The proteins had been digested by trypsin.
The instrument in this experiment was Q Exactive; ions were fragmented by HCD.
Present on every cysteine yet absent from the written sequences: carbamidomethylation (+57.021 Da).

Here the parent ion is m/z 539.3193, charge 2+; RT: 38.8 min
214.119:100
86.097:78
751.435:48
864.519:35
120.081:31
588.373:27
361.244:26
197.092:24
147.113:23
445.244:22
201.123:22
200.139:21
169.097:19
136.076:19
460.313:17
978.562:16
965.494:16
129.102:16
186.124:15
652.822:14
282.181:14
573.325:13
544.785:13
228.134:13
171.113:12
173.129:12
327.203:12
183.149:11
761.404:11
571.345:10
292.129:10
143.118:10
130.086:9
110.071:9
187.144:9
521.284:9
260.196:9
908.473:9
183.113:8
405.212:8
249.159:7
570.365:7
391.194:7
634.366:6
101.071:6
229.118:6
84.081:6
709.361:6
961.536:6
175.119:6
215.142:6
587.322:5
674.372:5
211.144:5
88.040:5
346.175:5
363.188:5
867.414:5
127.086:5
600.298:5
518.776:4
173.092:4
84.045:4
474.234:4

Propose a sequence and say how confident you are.
VNLYQVTLK (confidence 99%)

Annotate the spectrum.
147.11 → y1
260.20 → y2
361.24 → y3
460.31 → y4
588.37 → y5
751.44 → y6
864.52 → y7
978.56 → y8
214.12 → b2
327.20 → b3
129.10 → y1-H2O
130.09 → y1-NH3
570.37 → y5-H2O
571.35 → y5-NH3
961.54 → y8-NH3
197.09 → b2-NH3
186.12 → a2
173.13 → int. VT-CO
183.11 → int. VT-H2O
200.14 → int. NL-CO
201.12 → int. VT
228.13 → int. NL
292.13 → int. YQ
405.21 → int. LYQ
84.05 → Q-NH3 immonium
84.08 → K-NH3 immonium
86.10 → L/I immonium
101.07 → Q immonium
136.08 → Y immonium

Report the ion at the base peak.
m/z 214.119: b2, the first 2 residues (VN), charge 1+.